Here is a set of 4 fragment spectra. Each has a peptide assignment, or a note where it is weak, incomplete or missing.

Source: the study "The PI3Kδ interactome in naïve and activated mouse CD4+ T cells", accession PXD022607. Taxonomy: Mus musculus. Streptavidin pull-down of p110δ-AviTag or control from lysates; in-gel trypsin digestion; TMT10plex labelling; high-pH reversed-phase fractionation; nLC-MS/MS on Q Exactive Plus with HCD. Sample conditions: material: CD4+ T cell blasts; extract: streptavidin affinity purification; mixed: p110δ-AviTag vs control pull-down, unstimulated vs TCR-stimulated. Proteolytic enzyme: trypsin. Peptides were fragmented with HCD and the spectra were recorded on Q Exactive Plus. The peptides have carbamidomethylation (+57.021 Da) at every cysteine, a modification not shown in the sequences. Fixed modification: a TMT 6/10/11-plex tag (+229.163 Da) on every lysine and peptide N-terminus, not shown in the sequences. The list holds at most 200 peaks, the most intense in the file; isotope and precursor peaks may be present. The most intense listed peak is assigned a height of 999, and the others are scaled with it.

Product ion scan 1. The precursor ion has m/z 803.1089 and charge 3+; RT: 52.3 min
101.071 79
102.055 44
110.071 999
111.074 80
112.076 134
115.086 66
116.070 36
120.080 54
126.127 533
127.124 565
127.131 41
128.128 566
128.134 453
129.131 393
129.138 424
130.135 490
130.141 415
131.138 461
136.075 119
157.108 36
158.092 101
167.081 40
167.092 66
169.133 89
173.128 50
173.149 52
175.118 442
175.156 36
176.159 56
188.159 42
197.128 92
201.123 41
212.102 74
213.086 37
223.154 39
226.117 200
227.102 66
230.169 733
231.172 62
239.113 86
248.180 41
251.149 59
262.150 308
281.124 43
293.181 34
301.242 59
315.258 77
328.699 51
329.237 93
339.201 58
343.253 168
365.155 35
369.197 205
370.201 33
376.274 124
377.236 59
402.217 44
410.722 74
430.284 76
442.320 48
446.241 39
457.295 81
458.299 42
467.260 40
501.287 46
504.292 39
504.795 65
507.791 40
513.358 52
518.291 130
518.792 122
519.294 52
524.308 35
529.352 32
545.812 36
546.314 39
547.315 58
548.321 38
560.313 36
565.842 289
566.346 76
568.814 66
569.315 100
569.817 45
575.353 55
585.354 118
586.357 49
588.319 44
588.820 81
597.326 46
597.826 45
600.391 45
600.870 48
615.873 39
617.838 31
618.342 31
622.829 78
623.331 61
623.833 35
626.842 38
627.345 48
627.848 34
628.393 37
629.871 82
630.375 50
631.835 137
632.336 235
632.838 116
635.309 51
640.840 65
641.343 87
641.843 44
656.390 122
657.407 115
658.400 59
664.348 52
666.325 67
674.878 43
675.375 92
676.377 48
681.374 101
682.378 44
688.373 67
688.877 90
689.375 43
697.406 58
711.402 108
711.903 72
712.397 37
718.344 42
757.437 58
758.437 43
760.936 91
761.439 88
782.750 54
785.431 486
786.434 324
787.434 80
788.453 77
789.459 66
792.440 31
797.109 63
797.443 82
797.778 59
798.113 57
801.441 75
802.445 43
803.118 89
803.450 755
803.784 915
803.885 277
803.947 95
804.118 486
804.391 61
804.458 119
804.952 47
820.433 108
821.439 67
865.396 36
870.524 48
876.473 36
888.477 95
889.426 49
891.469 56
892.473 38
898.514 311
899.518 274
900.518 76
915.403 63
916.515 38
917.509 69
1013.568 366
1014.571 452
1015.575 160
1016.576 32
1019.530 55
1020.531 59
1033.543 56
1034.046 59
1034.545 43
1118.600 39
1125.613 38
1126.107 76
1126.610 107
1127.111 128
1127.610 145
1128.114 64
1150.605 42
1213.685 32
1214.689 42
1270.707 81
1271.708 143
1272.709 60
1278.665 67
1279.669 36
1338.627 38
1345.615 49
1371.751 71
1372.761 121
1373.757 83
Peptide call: VQQAELHTGSLPQIQSTALR as its M+1 isotope
Estimated confidence: fairly high
Modified residues: only the fixed ones
Intensity explained: 59%
Bonds covered: 16 of 19
Source protein: Acetyl-CoA carboxylase 1 (Acaca, Q5SWU9)
Protein's organism: Mus musculus
Precursor neutral mass: 2406.305 Da (M+1 peak)
Order taken from the database: S16-L19
Interpreted peaks:
* 110.071 = imm H
* 230.169 = whole tag
* 128.128 = tag reporter
* 127.124 = tag reporter
* 126.127 = tag reporter
* 130.135 = tag reporter
* 785.431 = b5
* 131.138 = tag reporter
* 128.134 = tag reporter
* 1014.571 = y9 iso1
* 175.118 = y1
* 129.138 = tag reporter
* 130.141 = tag reporter
* 129.131 = tag reporter
* 1013.568 = y9
* 786.434 = b5 iso1
* 898.514 = b6
* 899.518 = b6 iso1
* 632.336 = b10-H2O++ iso1
* 226.117 = PQ internal
* 1015.575 = y9 iso2
* 1271.708 = y12 iso1
* 631.835 = b10-H2O++
* 518.291 = b7++
* 656.390 = b4
* 518.792 = b7++ iso1
* 1372.761 = y13 iso1
* 585.354 = b3
* 632.838 = b10-H2O++ iso2
* 158.092 = y1-NH3
* 569.315 = b8++ iso1
* 329.237 = b1
* 675.375 = y6
* 688.877 = b11-H2O++ iso1
* 641.343 = b10++ iso1
* 239.113 = HT internal
* 1373.757 = y13 iso2
* 797.443 = prec-NH3+++ iso1
* 588.820 = b9-H2O++ iso1
* 1270.707 = y12
* 457.295 = b2
* 111.074 = imm H iso1
* 787.434 = b5 iso2
* 101.071 = imm Q
* 788.453 = y7
* 900.518 = b6 iso2
* 1371.751 = y13
* 688.373 = b11-H2O++
* 568.814 = b8++
* 789.459 = y7 iso1
* 640.840 = b10++
* 797.109 = prec-NH3+++
* 231.172 = whole tag iso1
* 1272.709 = y12 iso2
* 301.242 = a1
* 797.778 = prec-NH3+++ iso2
* 251.149 = LH internal
* 339.201 = LPQ internal
* 547.315 = y5
* 757.437 = a5
* 798.113 = prec-NH3+++ iso3
* 519.294 = b7++ iso2
* 173.128 = SL-CO internal
* 586.357 = b3 iso1
* 627.345 = y12-NH3++
* 870.524 = a6
* 676.377 = y6 iso1
* 597.326 = b9++
* 597.826 = b9++ iso1
* 569.817 = b8++ iso2
* 588.319 = b9-H2O++
* 102.055 = imm E
* 641.843 = b10++ iso2
* 758.437 = a5 iso1
* 689.375 = b11-H2O++ iso2
* 1214.689 = y11 iso1
* 458.299 = b2 iso1
* 201.123 = SL internal
* 127.131 = tag reporter
* 467.260 = PQIQ internal
* 223.154 = LH-CO internal
* 916.515 = y8
* 548.321 = y5 iso1
* 628.393 = a4
* 157.108 = y1-H2O
* 627.848 = y12-NH3++ iso1
* 1016.576 = y9 iso3
* 1213.685 = y11

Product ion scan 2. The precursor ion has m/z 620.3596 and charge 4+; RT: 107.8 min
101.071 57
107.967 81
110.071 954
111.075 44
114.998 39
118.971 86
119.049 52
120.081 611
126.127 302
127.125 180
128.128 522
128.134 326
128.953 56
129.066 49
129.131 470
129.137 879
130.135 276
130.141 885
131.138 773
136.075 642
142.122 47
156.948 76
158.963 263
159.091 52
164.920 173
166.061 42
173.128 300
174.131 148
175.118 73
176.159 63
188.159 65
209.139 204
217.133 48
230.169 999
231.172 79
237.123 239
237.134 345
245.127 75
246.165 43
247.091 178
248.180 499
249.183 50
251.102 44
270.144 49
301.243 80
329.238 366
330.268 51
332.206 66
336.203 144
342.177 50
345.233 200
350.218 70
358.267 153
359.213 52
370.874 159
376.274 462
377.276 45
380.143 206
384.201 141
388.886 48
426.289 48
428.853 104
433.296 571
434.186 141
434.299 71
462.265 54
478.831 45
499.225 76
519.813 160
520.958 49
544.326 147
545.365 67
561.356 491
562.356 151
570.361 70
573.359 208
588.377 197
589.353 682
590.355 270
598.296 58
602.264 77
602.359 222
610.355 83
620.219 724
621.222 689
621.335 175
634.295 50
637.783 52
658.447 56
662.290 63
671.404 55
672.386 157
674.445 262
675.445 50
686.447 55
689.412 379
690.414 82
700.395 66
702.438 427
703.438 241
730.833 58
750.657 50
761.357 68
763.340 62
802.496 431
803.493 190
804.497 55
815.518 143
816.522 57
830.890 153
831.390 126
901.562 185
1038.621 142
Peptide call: VP[+15.9949]FILTYDFVHVIQQGK
Estimated confidence: low
Precursor neutral mass: 2477.409 Da
Interpreted peaks:
* 230.169 = whole tag
* 110.071 = imm H
* 130.141 = tag reporter
* 129.137 = tag reporter
* 131.138 = tag reporter
* 589.353 = b3
* 136.075 = imm Y
* 120.081 = imm F
* 433.296 = y2
* 128.128 = tag reporter
* 561.356 = y3
* 129.131 = tag reporter
* 376.274 = y1
* 802.496 = y5
* 702.438 = b4
* 689.412 = y4
* 329.238 = b1
* 237.134 = VH internal
* 128.134 = tag reporter
* 126.127 = tag reporter
* 130.135 = tag reporter
* 590.355 = b3 iso1
* 674.445 = a4
* 703.438 = b4 iso1
* 380.143 = TYD internal
* 209.139 = VH-CO internal
* 803.493 = y5 iso1
* 901.562 = y6
* 127.125 = tag reporter
* 519.813 = y7++
* 672.386 = y4-NH3
* 358.267 = y1-H2O
* 562.356 = y3 iso1
* 544.326 = y3-NH3
* 336.203 = VHV internal
* 815.518 = b5
* 1038.621 = y7
* 384.201 = FVH internal
* 690.414 = y4 iso1
* 301.243 = a1
* 231.172 = whole tag iso1
* 499.225 = DFVH internal
* 434.299 = y2 iso1
* 350.218 = HVI internal
* 700.395 = y10++
* 816.522 = b5 iso1
* 101.071 = imm Q
* 671.404 = y4-H2O
* 804.497 = y5 iso2
* 675.445 = a4 iso1
* 377.276 = y1 iso1
* 111.075 = imm H iso1

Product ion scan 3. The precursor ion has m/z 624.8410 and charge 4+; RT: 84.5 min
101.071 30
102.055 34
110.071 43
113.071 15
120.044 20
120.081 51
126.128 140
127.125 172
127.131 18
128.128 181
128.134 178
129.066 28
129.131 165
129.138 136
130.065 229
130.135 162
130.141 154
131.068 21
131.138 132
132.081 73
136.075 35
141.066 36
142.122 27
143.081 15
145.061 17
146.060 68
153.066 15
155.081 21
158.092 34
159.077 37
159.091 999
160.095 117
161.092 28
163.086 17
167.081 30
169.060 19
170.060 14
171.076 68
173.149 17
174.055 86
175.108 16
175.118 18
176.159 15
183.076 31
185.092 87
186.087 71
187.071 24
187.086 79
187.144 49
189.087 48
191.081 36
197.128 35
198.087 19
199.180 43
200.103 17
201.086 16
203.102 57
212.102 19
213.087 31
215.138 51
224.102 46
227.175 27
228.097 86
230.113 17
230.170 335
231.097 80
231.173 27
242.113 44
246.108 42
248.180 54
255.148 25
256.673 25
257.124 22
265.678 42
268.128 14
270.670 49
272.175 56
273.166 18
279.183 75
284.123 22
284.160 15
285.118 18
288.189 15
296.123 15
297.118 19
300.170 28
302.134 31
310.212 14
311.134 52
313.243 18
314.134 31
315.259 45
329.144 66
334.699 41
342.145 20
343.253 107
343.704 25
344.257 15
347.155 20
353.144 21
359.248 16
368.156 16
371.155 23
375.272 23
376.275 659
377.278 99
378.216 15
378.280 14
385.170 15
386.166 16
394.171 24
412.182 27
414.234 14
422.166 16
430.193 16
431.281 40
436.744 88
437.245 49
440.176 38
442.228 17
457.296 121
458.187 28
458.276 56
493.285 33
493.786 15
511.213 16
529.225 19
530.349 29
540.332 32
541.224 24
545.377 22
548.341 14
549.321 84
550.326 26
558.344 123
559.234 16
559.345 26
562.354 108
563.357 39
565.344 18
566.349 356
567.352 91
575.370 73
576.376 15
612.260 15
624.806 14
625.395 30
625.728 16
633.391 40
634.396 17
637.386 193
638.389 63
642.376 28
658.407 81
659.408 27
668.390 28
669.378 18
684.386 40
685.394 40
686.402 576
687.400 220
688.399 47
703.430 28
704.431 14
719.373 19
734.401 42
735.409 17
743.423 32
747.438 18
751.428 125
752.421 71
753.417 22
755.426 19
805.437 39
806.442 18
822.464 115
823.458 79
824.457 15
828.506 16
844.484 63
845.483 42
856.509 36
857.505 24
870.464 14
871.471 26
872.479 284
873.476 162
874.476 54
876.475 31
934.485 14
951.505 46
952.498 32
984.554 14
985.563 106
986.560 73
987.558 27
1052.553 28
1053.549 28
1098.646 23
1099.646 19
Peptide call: INTQWLLTSGTTEANAW[+3.9949]K
Estimated confidence: fairly high
Modified residues: oxidation to kynurenine on W17
Precursor error: -3.1 ppm
Intensity explained: 71%
Bonds covered: 14 of 17
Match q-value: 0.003
Source protein: Streptavidin (P22629)
Protein's organism: Streptomyces avidinii
Precursor neutral mass: 2495.335 Da
Order taken from the database: T8-T11
Interpreted peaks:
* 159.091 = imm W
* 376.275 = y1
* 686.402 = b4
* 566.349 = y2
* 230.170 = whole tag
* 872.479 = b5
* 687.400 = b4 iso1
* 637.386 = y3
* 128.128 = tag reporter
* 128.134 = tag reporter
* 127.125 = tag reporter
* 129.131 = tag reporter
* 130.135 = tag reporter
* 873.476 = b5 iso1
* 130.141 = tag reporter
* 126.128 = tag reporter
* 129.138 = tag reporter
* 131.138 = tag reporter
* 751.428 = y4
* 558.344 = b3
* 457.296 = b2
* 160.095 = imm W iso1
* 822.464 = y5
* 343.253 = b1
* 985.563 = b6
* 377.278 = y1 iso1
* 567.352 = y2 iso1
* 185.092 = TT-H2O internal
* 228.097 = TSG-H2O internal
* 549.321 = y2-NH3
* 658.407 = a4
* 231.097 = TE internal
* 986.560 = b6 iso1
* 186.087 = AN internal
* 171.076 = TS-H2O internal
* 844.484 = a5
* 638.389 = y3 iso1
* 203.102 = TT internal
* 272.175 = WL-CO internal
* 874.476 = b5 iso2
* 215.138 = LT internal
* 187.144 = LT-CO internal
* 189.087 = TS internal
* 688.399 = b4 iso2
* 951.505 = y6
* 315.259 = a1
* 199.180 = LL-CO internal
* 246.108 = TSG internal
* 734.401 = y4-NH3
* 845.483 = a5 iso1
* 805.437 = y5-NH3
* 159.077 = GT internal
* 141.066 = GT-H2O internal
* 197.128 = LT-H2O internal
* 158.092 = AN-CO internal
* 102.055 = imm E
* 540.332 = b3-H2O
* 213.087 = TE-H2O internal
* 302.134 = TEA internal
* 183.076 = EA-H2O internal
* 101.071 = imm Q
* 530.349 = a3
* 300.170 = WL internal
* 161.092 = TS-CO internal
* 1053.549 = y7 iso1
* 1052.553 = y7
* 668.390 = b4-H2O
* 227.175 = LL internal
* 231.173 = whole tag iso1
* 659.408 = a4 iso1
* 987.558 = b6 iso2
* 550.326 = y2-NH3 iso1
* 559.345 = b3 iso1
* 1098.646 = b7
* 284.123 = TEA-H2O internal
* 257.124 = ANA internal
* 347.155 = TSGT internal
* 1099.646 = b7 iso1
* 212.102 = TQ-H2O internal
* 806.442 = y5-NH3 iso1
* 669.378 = b4-NH3
* 127.131 = tag reporter
* 735.409 = y4-NH3 iso1
* 230.113 = TQ internal
* 145.061 = SG internal
* 201.086 = EA internal
* 175.108 = TT-CO internal
* 386.166 = EANA internal
* 359.248 = y1-NH3
* 344.257 = b1 iso1
* 378.280 = y1 iso2
* 934.485 = y6-NH3
* 548.341 = y2-H2O

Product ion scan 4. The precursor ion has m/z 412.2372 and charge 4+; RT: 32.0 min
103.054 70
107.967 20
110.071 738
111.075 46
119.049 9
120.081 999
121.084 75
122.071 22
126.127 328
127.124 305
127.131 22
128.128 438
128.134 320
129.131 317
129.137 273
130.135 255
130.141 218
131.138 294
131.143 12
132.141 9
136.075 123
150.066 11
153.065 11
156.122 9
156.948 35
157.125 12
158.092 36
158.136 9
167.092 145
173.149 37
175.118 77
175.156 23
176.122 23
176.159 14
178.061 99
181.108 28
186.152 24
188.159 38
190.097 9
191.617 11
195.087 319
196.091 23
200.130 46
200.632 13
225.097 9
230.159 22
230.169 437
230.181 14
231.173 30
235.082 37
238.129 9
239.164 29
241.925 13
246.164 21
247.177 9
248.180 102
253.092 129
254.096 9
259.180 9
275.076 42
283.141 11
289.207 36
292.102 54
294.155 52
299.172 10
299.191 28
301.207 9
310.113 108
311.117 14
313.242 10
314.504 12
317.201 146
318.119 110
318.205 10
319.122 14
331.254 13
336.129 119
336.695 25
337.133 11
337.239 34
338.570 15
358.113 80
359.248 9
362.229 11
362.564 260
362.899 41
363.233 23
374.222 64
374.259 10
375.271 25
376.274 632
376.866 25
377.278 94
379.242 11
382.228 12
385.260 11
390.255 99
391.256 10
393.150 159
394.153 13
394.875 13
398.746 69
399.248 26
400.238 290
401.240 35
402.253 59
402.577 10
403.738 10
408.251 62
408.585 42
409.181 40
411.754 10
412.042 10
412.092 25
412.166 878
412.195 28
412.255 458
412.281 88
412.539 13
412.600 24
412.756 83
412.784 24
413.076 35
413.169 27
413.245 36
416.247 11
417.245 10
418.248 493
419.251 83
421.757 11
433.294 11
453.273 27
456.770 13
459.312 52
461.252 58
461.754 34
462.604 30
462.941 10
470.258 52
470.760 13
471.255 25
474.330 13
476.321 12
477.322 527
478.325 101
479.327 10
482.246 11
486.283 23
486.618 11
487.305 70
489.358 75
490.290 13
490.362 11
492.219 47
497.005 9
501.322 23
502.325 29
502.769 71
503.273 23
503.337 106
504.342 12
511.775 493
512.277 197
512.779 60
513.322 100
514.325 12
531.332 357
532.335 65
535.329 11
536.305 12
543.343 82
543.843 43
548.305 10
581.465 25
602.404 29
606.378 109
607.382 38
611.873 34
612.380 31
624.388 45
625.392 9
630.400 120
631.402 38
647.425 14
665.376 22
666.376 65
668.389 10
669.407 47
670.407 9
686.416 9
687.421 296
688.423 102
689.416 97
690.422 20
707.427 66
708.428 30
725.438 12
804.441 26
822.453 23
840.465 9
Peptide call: STLVGHDT[-18.0106]FTK
Estimated confidence: medium
Other possibilities: STLVGHD[-18.0106]TFTK - very low
The fragments leave the site open.
Source protein: Streptavidin (P22629)
Protein's organism: Streptomyces avidinii
Precursor neutral mass: 1644.920 Da
Interpreted peaks under the best match:
* 120.081 = imm F
* 110.071 = imm H
* 376.274 = y1
* 477.322 = y2
* 418.248 = b2
* 511.775 = b8++
* 128.128 = tag reporter
* 230.169 = whole tag
* 531.332 = b3
* 126.127 = tag reporter
* 128.134 = tag reporter
* 195.087 = GH internal
* 129.131 = tag reporter
* 127.124 = tag reporter
* 687.421 = b5
* 131.138 = tag reporter
* 400.238 = b2-H2O
* 129.137 = tag reporter
* 130.135 = tag reporter
* 130.141 = tag reporter
* 512.277 = b8++ iso1
* 393.150 = GHDT[-18.0106] internal
* 317.201 = b1
* 167.092 = GH-CO internal
* 253.092 = HD internal
* 630.400 = b4
* 336.129 = HDT[-18.0106] internal
* 318.119 = HDT[-18.0106]-H2O internal
* 606.378 = y3-H2O
* 310.113 = GHD internal
* 503.337 = a3
* 688.423 = b5 iso1
* 478.325 = y2 iso1
* 513.322 = b3-H2O
* 390.255 = a2
* 689.416 = y4-H2O
* 377.278 = y1 iso1
* 419.251 = b2 iso1
* 121.084 = imm F iso1
* 502.769 = b8-H2O++
* 707.427 = y4
* 532.335 = b3 iso1
* 512.779 = b8++ iso2
* 461.252 = b7-H2O++
* 459.312 = y2-H2O
* 470.258 = b7++
* 294.155 = VGH internal
* 669.407 = b5-H2O
* 111.075 = imm H iso1
* 624.388 = y3
* 409.181 = VGHD internal
* 607.382 = y3-H2O iso1
* 631.402 = b4 iso1
* 289.207 = a1
* 401.240 = b2-H2O iso1
* 461.754 = b7-H2O++ iso1
* 231.173 = whole tag iso1
* 708.428 = y4 iso1
* 602.404 = a4
* 239.164 = y2++
* 804.441 = y5-H2O
* 471.255 = y6-H2O++
* 503.273 = b8-H2O++ iso1
* 822.453 = y5
* 196.091 = GH internal iso1
* 127.131 = tag reporter
* 230.159 = y2-H2O++
* 665.376 = y10++
* 690.422 = y4-H2O iso1
* 311.117 = GHD internal iso1
* 319.122 = HDT[-18.0106]-H2O internal iso1
* 470.760 = b7++ iso1
* 394.153 = GHDT[-18.0106] internal iso1
* 514.325 = b3-H2O iso1
* 504.342 = a3 iso1
* 131.143 = tag reporter
* 337.133 = HDT[-18.0106] internal iso1
* 318.205 = b1 iso1
* 403.738 = b6-H2O++
* 391.256 = a2 iso1
* 479.327 = y2 iso2
* 225.097 = HD-CO internal
* 625.392 = y3 iso1
* 254.096 = HD internal iso1
* 359.248 = y1-NH3
* 670.407 = b5-H2O iso1
* 132.141 = tag reporter iso1